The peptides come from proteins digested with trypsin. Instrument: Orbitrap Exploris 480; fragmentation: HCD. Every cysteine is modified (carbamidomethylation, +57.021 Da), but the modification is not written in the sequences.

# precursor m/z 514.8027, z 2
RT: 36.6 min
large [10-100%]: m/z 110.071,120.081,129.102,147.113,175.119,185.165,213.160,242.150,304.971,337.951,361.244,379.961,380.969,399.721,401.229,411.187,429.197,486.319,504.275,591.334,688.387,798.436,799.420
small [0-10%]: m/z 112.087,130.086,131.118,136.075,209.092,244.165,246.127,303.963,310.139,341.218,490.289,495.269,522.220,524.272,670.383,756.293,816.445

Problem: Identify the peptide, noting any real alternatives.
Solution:
1. VLQPTETIK - 0.99

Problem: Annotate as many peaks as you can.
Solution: [(147.113, "y1"), (361.244, "y3"), (490.289, "y4"), (591.334, "y5"), (688.387, "y6"), (816.445, "y7"), (213.160, "b2"), (341.218, "b3"), (129.102, "y1-18"), (130.086, "y1-17"), (670.383, "y6-18"), (798.436, "y7-18"), (799.420, "y7-17"), (399.721, "y7-18(2+)"), (185.165, "a2"), (242.150, "int. LQ"), (429.197, "int. PTET")]